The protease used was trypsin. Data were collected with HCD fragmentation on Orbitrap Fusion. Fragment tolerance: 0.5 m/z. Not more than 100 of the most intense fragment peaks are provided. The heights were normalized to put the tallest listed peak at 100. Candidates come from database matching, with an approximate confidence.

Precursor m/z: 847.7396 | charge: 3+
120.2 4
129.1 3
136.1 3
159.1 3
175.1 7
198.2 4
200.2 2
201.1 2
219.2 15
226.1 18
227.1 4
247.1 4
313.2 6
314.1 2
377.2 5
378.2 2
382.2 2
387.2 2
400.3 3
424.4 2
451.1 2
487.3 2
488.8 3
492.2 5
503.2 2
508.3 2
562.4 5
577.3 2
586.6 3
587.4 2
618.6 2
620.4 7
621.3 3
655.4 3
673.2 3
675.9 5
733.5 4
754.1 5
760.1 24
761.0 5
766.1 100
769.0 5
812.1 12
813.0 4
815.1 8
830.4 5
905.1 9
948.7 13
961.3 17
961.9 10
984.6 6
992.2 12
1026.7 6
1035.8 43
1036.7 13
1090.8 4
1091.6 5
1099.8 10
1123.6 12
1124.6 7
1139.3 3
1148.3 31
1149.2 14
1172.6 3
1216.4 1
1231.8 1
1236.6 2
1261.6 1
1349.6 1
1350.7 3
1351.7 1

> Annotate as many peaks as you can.
F immonium 120.2
W immonium 159.1
y1 175.1
a2 219.2
b2 247.1
y3 377.2
y3 M+1 378.2
y8++ 488.8
y4 492.2
y9++ 562.4
b11-H2O++ 587.4
y5 620.4
y5 M+1 621.3
y11++ 675.9
y20+++ 766.1
y14++ 812.1
y21+++ 815.1
y7-NH3 830.4
y15++ or b16++ 905.1
y16++ 948.7
b17++ 961.3
y17++ 992.2
y18++ 1035.8
y19++ 1099.8
y9 1123.6
y9 M+1 1124.6
y20++ 1148.3
y11 1350.7
y11 M+1 1351.7

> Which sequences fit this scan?
VFPQSSSWSGQNIFENIKDSDR [99%]